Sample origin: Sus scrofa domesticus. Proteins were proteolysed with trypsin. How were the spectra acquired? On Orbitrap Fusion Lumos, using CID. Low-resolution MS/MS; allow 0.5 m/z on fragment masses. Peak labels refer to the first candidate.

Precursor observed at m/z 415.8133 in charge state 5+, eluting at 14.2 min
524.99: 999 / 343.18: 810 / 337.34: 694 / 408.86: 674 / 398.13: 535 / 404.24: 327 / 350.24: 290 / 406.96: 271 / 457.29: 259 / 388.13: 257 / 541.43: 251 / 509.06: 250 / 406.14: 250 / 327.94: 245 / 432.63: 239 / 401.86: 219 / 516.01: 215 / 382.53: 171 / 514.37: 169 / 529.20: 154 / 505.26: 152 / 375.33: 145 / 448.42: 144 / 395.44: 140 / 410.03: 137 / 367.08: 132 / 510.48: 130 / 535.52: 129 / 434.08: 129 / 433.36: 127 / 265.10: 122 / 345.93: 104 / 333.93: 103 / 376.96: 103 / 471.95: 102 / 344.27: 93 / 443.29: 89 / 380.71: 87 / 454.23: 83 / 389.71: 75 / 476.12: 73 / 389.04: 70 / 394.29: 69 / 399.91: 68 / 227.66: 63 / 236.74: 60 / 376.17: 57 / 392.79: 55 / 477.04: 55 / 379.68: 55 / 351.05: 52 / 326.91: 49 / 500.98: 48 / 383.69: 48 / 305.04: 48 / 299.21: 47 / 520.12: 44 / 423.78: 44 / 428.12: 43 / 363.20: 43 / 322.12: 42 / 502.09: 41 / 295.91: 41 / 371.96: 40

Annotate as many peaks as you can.
375.33 y3 | 529.20 y5 | 524.99 y10²⁺ | 367.08 b1 | 454.23 b2 or y4-H2O

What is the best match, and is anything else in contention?
(tmt)-HSPPQHNPSPTHGPAER (confident)